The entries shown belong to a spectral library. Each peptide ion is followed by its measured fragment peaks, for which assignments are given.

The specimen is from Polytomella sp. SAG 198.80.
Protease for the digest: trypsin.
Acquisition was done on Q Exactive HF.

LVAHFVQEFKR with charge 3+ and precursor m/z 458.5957
110.072	29	immonium H
120.081	30	immonium F
129.102	30	?
143.118	73	int. VA-CO
159.113	47	?
171.113	21	int. VA
175.119	91	y1
185.165	52	a2
200.103	30	?
209.104	72	int. AH
248.161	32	?
257.139	25	int. HF-CO
260.197	37	?
262.151	176	?
281.122	75	?
285.134	35	int. HF
308.172	32	int. VAH
341.192	20	?
356.172	59	int. AHF
361.198	56	?
364.195	32	y8 3+
405.189	65	?
409.220	140	?
424.292	82	?
431.706	31	?
440.717	55	?
442.229	24	?
450.283	68	y3
454.278	65	?
469.188	31	?
477.261	29	y7 2+
480.206	22	?
518.275	74	?
537.275	29	y8-NH3 2+
545.793	197	y8 2+
559.318	44	?
561.302	20	?
563.790	43	?
568.314	23	?
579.322	125	y4
581.807	32	?
582.273	74	?
617.346	20	?
630.320	120	?
650.362	86	?
664.295	39	?
667.386	29	b6
675.386	30	?
690.357	85	y5-NH3
693.394	144	?
704.348	23	?
707.383	254	y5
712.356	52	?
718.361	22	?
728.329	123	?
741.348	36	?
743.441	137	?
784.346	33	?
789.413	37	?
792.456	29	?
806.451	461	y6
892.488	608	?
936.482	137	y7-NH3
953.520	999	y7
Confidence in the match: near certain